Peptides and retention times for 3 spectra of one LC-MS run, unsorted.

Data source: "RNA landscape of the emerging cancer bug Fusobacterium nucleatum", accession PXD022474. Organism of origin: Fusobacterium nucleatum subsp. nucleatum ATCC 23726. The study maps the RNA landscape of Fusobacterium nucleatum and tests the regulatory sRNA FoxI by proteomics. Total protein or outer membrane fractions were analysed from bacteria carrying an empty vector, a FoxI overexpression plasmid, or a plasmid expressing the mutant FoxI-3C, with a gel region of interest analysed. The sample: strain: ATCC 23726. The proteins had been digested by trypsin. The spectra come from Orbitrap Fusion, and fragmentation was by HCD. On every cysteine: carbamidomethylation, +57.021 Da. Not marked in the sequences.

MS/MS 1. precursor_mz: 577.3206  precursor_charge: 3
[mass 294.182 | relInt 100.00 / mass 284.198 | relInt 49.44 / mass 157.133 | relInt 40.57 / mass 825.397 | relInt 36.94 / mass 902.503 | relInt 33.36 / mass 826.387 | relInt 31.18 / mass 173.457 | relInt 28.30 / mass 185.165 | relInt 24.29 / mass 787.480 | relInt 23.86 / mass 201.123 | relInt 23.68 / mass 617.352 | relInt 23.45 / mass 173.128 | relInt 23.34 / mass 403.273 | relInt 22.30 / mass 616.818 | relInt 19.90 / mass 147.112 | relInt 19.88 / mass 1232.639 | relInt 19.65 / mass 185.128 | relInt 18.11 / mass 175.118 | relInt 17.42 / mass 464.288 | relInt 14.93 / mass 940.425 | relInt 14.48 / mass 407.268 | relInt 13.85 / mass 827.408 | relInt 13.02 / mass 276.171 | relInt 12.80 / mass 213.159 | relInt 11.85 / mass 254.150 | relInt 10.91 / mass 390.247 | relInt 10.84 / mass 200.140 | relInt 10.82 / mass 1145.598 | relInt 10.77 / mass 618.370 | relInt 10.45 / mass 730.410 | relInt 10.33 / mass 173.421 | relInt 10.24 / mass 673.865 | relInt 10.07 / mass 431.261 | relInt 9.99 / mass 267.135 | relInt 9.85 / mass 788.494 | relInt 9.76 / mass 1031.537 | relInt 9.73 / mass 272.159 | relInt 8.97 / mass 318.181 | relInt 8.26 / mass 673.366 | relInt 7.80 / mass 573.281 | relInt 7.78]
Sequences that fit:
#1 ALSIISNEN[Deamidated]GINISKR: confident
Peak identities:
175.118  y1
390.247  y3
787.480  y7
902.503  y8
1031.537  y9
1145.598  y10
1232.639  y11
616.818  y11(2+)
673.366  y12(2+)
185.128  b2
272.159  b3
254.150  b3-H2O
157.133  a2
673.865  y12(2+) M+1
tR = 27.6 min

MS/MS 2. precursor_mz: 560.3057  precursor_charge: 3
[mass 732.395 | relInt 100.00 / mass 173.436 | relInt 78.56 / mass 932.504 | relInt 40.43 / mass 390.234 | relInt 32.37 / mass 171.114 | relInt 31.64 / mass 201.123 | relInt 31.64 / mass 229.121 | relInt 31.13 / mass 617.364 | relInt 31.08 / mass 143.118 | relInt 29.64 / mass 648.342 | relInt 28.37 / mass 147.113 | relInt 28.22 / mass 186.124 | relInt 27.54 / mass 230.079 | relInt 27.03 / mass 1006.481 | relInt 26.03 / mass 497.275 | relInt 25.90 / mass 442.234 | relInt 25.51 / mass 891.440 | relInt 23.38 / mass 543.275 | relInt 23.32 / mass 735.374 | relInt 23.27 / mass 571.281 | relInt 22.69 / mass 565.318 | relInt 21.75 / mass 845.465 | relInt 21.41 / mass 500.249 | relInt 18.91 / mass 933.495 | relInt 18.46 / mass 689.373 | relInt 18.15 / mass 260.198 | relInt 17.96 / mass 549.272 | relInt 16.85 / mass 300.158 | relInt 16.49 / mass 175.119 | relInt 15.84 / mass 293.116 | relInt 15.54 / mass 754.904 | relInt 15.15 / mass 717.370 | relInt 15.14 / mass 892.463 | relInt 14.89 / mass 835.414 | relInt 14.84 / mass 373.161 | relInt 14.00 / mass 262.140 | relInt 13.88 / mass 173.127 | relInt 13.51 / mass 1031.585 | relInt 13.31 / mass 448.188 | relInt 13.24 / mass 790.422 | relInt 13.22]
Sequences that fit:
#1 VAGKYEVSLN[Deamidated]NIKDK: fairly confident
Peak identities:
147.113  y1
262.140  y2
390.234  y3
617.364  y5
732.395  y6
845.465  y7
932.504  y8
1031.585  y9
754.904  y13(2+)
790.422  y14(2+)
171.114  b2
648.342  b6
143.118  a2
tR = 22.2 min

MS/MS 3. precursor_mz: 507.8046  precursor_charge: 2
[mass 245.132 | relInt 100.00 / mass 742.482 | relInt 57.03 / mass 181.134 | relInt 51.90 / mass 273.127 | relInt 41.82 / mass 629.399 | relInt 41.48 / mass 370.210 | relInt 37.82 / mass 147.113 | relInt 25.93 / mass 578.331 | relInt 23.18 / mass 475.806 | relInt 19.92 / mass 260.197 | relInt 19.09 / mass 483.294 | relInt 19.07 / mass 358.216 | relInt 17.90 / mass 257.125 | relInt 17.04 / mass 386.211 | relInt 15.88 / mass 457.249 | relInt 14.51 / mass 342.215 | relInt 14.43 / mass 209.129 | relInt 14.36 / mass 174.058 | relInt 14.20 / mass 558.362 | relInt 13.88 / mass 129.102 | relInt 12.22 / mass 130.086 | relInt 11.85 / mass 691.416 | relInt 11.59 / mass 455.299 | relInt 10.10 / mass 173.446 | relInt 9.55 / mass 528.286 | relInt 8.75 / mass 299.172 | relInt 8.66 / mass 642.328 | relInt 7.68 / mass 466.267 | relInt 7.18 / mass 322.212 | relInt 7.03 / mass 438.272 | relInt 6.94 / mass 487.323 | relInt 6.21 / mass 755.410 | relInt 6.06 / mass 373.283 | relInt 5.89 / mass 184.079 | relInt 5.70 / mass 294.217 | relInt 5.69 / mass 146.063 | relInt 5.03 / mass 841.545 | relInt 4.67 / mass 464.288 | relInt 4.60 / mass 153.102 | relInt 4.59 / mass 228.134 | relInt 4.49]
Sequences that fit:
#1 [Delta:H(2)C(2)]-M[Oxidation]VIAANIIK: fairly confident
Peak identities:
147.113  y1
260.197  y2
373.283  y3
487.323  y4
558.362  y5
629.399  y6
742.482  y7
841.545  y8
174.058  b1
273.127  b2
386.211  b3
457.249  b4
528.286  b5
642.328  b6
755.410  b7
129.102  y1-H2O
130.086  y1-NH3
209.129  b2-CH4SO
322.212  b3-CH4SO
464.288  b5-CH4SO
578.331  b6-CH4SO
691.416  b7-CH4SO
146.063  a1
245.132  a2
358.216  a3
475.806  precursor-CH4SO(2+)
228.134  internal NI
257.125  internal AAN
299.172  internal ANI
370.210  internal IAAN
tR = 32.4 min